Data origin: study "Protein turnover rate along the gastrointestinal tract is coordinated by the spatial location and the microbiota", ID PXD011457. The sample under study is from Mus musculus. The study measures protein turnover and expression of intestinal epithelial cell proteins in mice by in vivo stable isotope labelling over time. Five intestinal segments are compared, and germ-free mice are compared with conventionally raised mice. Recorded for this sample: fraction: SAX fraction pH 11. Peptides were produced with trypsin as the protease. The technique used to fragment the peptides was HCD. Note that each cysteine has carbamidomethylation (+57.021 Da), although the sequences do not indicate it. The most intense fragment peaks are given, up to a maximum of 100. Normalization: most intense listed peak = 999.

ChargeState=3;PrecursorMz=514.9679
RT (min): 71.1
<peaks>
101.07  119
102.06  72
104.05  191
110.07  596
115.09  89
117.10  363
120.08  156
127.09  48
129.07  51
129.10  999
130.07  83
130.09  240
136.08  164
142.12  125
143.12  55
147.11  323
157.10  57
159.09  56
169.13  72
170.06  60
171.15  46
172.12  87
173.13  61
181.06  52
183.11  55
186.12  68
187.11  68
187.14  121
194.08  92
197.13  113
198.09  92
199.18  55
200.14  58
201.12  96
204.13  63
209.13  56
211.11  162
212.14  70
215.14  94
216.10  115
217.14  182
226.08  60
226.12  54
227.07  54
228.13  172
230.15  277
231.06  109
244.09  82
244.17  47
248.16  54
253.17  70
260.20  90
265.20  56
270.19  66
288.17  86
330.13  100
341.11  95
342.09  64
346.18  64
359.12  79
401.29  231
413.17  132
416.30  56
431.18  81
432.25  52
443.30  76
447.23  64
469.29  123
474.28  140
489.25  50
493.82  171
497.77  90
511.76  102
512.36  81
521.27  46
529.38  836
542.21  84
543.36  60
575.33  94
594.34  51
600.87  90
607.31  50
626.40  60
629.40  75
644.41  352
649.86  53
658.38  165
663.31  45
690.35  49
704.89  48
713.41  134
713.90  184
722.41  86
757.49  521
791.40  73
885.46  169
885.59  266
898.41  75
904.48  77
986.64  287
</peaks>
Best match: VQDDVTKLDLRLK - firm
Bond coverage: 12 of 12 | From protein: CCA tRNA nucleotidyltransferase 1, mitochondrial (Trnt1, Q8K1J6) | Precursor neutral mass: 1541.882 Da | Order not fixed by the main ion series: none
Peaks accounted for: y1 147.11, y2 260.20, y3 416.30, y4 529.38, y4(2+) 265.20, y5 644.41, y6 757.49, y7 885.59, y7(2+) 443.30, y8 986.64, y8(2+) 493.82, y9(2+) 543.36, y10(2+) 600.87, y11(2+) 658.38, y12(2+) 722.41, b2 228.13, y1-18 129.10, y1-17 130.09, y4-17 512.36, y5-18 626.40, y12-18(2+) 713.41, y12-17(2+) 713.90, b2-17 211.11, a2 200.14, internal DDV 330.13, internal QDD 359.12, internal DDVT 431.18, imm Q 101.07
Another precursor seems to contribute: MLQRELNHMLTDTGNRK, 4+, precursor 515.02. Ions: y4 474.28, y5 575.33, y6 690.35, y7 791.40, b7 885.46, y8 904.48